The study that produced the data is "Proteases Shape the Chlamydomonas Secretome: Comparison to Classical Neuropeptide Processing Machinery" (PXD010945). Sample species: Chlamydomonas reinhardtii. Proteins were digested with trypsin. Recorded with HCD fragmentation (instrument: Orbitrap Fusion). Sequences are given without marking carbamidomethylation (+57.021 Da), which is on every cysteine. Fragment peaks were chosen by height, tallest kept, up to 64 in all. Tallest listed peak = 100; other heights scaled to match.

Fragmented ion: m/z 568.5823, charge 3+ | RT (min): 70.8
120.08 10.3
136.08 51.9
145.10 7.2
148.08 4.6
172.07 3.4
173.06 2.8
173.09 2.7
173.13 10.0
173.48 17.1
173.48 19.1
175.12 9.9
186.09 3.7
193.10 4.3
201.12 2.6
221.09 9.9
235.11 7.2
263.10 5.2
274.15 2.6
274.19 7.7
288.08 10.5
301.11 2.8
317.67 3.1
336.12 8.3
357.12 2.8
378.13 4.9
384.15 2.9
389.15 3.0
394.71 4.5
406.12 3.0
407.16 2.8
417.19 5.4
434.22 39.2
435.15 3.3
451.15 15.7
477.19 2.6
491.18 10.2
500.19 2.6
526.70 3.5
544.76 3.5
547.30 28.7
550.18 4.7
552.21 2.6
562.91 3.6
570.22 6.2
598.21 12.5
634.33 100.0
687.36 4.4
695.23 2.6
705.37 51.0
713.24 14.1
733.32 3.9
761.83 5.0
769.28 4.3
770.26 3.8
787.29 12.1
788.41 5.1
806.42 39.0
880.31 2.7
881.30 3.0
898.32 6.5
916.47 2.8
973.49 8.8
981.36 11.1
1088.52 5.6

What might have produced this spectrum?
YGDDFDGQTASLCVR, 0.99

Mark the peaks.
120.08 is imm. F | 136.08 is imm. Y | 145.10 is int(TA-CO) | 173.06 is int(GD) | 173.09 is int(TA) | 173.13 is int(SL-CO) | 175.12 is y1 | 186.09 is int(GQ) | 193.10 is a2 | 201.12 is int(SL) | 221.09 is b2 | 235.11 is int(DF-CO) | 263.10 is int(DF) | 274.15 is y4^2 | 274.19 is y2 | 288.08 is int(GDD) | 301.11 is int(DGQ) | 317.67 is y5^2 | 336.12 is b3 | 378.13 is int(DDF) | 394.71 is y7-H2O^2 | 417.19 is y3-NH3 | 434.22 is y3 | 435.15 is int(GDDF) | 451.15 is b4 | 544.76 is y10-H2O^2 | 547.30 is y4 | 562.91 is p-NH3^3 | 570.22 is a5 | 598.21 is b5 | 634.33 is y5 | 687.36 is y6-H2O | 695.23 is b6-H2O | 705.37 is y6 | 713.24 is b6 | 733.32 is y13-H2O^2 | 761.83 is y14-H2O^2 | 770.26 is b7 | 788.41 is y7-H2O | 806.42 is y7 | 880.31 is b8-H2O | 881.30 is b8-NH3 | 898.32 is b8 | 916.47 is y8-H2O | 973.49 is y9-H2O | 981.36 is b9-H2O | 1088.52 is y10-H2O